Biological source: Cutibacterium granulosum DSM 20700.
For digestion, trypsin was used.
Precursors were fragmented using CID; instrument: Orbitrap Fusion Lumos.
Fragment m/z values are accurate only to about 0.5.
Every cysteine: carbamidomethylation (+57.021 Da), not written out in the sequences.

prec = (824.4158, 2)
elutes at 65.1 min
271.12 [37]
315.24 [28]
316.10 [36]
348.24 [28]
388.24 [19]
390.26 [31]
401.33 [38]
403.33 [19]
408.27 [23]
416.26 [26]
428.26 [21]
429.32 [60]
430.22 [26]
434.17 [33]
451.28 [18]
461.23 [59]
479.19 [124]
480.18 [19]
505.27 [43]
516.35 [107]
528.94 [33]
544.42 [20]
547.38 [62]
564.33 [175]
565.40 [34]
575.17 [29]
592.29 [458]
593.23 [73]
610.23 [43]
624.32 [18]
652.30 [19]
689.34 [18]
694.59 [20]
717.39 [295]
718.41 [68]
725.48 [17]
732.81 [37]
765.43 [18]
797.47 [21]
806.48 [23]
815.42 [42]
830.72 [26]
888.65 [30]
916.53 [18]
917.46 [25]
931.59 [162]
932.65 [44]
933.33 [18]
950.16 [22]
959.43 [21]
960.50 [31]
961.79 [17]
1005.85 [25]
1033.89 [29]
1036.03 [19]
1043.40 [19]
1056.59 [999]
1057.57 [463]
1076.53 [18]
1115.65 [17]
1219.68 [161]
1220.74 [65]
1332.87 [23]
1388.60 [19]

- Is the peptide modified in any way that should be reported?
  None.

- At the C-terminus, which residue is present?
  R, that is, arginine.

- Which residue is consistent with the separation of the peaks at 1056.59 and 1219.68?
  A gap of 163.09 fits tyrosine (Y), residue mass 163.06.

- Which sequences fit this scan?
  * LAMLYPEIPDMQAR - almost certain

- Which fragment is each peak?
  505.27 [y4], 717.39 [y6], 959.43 [y8], 1056.59 [y9], 528.94 [y9^2], 1219.68 [y10], 316.10 [b3], 429.32 [b4], 592.29 [b5], 931.59 [b8], 401.33 [a4], 564.33 [a5], 815.42 [prec-H2O^2], 593.23 [b5+i], 718.41 [y6+i], 932.65 [b8+i], 1057.57 [y9+i], 1220.74 [y10+i]

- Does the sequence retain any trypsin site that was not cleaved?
  No missed sites.

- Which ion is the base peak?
  Assignment for m/z 1056.59: y9, i.e. the last 9 residues (PEIPDMQAR), charge 1+.

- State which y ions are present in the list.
  y4, y6, y8, y9 and y10.